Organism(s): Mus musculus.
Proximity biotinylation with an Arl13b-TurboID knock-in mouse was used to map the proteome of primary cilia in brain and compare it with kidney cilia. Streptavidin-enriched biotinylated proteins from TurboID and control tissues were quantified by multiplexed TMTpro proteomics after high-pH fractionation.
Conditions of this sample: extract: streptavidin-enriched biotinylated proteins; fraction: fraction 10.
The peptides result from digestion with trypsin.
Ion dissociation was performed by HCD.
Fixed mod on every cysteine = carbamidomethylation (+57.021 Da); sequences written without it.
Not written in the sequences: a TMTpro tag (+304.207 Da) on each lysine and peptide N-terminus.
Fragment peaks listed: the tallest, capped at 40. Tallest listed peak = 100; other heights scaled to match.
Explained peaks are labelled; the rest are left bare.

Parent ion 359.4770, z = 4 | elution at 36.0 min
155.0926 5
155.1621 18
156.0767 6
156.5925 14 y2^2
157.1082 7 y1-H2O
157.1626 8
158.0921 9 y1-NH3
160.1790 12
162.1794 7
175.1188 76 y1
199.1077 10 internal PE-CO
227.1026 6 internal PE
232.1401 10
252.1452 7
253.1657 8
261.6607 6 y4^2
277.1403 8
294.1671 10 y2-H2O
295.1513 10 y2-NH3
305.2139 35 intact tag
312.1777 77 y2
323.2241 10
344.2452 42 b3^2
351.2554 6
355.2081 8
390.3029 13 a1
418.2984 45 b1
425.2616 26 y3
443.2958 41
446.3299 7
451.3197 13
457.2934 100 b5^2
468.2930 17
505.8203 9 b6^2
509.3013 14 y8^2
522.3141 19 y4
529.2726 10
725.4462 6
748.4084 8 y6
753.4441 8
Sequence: LLRPEPLHR [99%]
PTMs: only the fixed ones
Elemental formula: C59[13C]7H112N18[15N]2O15
Theoretical neutral mass: 1433.8792 Da
Error: -0.2 ppm
Explained intensity: 71%
Backbone bonds with an ion: 6 of 8
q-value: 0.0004
Source protein: Phosphatidylserine lipase ABHD16A (Abhd16a, Q9Z1Q2)
Protein's organism: Mus musculus
Neutral mass: 1433.879 Da